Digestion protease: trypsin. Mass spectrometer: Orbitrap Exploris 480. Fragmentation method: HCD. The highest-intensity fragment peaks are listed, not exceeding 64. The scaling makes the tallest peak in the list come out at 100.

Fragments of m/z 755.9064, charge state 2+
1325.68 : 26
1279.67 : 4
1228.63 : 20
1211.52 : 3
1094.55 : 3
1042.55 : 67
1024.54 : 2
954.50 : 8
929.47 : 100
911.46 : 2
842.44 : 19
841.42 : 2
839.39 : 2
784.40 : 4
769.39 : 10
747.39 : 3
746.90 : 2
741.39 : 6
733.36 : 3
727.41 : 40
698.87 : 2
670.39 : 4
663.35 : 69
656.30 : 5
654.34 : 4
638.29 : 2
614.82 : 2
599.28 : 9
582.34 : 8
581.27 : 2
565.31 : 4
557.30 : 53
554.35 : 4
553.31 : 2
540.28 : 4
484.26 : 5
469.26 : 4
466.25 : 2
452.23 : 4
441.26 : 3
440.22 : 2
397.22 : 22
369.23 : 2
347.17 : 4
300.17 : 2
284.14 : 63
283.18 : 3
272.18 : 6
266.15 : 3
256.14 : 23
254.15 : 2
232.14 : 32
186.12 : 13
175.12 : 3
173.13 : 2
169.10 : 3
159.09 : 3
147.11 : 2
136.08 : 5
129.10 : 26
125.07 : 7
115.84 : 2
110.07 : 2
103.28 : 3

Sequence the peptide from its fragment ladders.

The precursor sits at m/z 755.9064 with charge 2+, so the neutral mass is 1509.798 Da.

y series (read from the C-terminus; start 19.018, water plus a proton):
y1 175.12: +156.10 = R
y2 232.14: +57.02 = G
y3 347.17: +115.03 = D
y5 557.30: +210.13 = possibly L/I + P
y6 670.39: +113.09 = L/I
y7 727.41: +57.02 = G
y8 842.44: +115.03 = D
y9 929.47: +87.03 = S
y10 1042.55: +113.08 = L/I
y11 1228.63: +186.08 = W
y12 1325.68: +97.05 = P
The gap from the last y ion to the whole peptide (MH+) is 185.13, which corresponds to possibly G + K

b series | from N-terminus | start H+ (1.007):
b2 186.12: +185.11 = possibly G + K
b3 283.18: +97.06 = P
b4 469.26: +186.08 = W
b5 582.34: +113.08 = L/I
b7 784.40: +202.06 = possibly A + M, or C + V, or D + S
b8 841.42: +57.02 = G
b9 954.50: +113.08 = L/I
b 1279.67: +325.17 = a gap, left open
The gap from the last b ion to the whole peptide (MH+, less water) is 213.12, which corresponds to possibly G + R, or N + V

Result: (185.11 Da)PWLSDGL(210.13 Da)DGR, incomplete where a mass is shown. L stands for leucine or isoleucine, which have the same mass.

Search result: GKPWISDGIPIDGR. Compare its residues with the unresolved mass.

GK weighs 185.116, for the gap of 185.11.
PI weighs 210.137, for the gap of 210.13.
The whole peptide comes to 1509.794 Da, against 1509.798 measured.

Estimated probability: 0.99
Interpreted peaks: 929.47 is y9, 663.35 is y12^2, 1042.55 is y10, 284.14 is internal-PW, 557.30 is y5, 727.41 is y7, 232.14 is y2, 1325.68 is y12, 256.14 is internal-PW-CO, 397.22 is internal-PWI, 1228.63 is y11, 842.44 is y8, 186.12 is b2, 599.28 is internal-PWISD, 954.50 is b9, 582.34 is b5, 272.18 is internal-WI-CO, 656.30 is internal-PWISDG, 484.26 is internal-PWIS, 670.39 is y6, 654.34 is y12-H2O^2, 554.35 is a5, 469.26 is b4, 1279.67 is b12, 565.31 is b5-NH3, 540.28 is y5-NH3, 784.40 is b7, 452.23 is b4-NH3, 347.17 is y3, 175.12 is y1, 266.15 is b3-NH3, 159.09 is imm(W), 283.18 is b3, 441.26 is a4, 169.10 is b2-NH3, 747.39 is parent-NH3^2, 911.46 is y9-H2O, 746.90 is parent-H2O^2, 300.17 is internal-WI, 841.42 is b8, 614.82 is y11^2, 1024.54 is y10-H2O